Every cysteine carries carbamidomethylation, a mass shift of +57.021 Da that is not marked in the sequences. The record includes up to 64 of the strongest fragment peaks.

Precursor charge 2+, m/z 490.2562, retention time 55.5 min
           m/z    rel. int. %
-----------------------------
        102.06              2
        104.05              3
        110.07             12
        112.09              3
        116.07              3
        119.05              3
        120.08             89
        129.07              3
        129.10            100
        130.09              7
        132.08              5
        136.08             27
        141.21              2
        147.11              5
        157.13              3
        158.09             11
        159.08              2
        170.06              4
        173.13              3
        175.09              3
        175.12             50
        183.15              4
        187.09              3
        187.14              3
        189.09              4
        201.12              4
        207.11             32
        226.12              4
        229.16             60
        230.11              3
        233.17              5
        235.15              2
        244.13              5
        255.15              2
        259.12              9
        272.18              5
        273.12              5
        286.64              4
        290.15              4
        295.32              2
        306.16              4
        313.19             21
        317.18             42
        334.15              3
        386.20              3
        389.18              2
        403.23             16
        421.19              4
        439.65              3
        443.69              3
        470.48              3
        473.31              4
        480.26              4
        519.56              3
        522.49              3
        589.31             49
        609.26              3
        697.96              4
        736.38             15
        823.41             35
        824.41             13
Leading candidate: GVSFWLDR (0.99)
Mods: none
Elemental formula: C46H66N12O12
Calculated mass: 978.4923 Da
Precursor error: +5.6 ppm
From protein: Tetratricopeptide repeat protein (HMPREF9195_01820, A0AA87NKS7)
Protein positions: 48-55
Neutral mass: 978.498 Da
Order taken from the database: G1-V2
Peak identities: 129.10 = a2, 120.08 = immonium F, 175.12 = y1, 589.31 = y4, 823.41 = y6, 403.23 = y3, 736.38 = y5, 158.09 = y1-NH3, 244.13 = b3, 273.12 = y2-NH3, 421.19 = int SFW, 290.15 = y2, 286.64 = y4-NH3++, 306.16 = int FW-CO, 226.12 = b3-H2O, 386.20 = y3-NH3, 334.15 = int FW, 112.09 = immonium R-NH3

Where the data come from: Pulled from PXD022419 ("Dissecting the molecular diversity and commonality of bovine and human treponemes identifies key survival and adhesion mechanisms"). Sample details: material: cell pellet. The protein sample was treated with trypsin for digestion. Spectrometer: Q Exactive.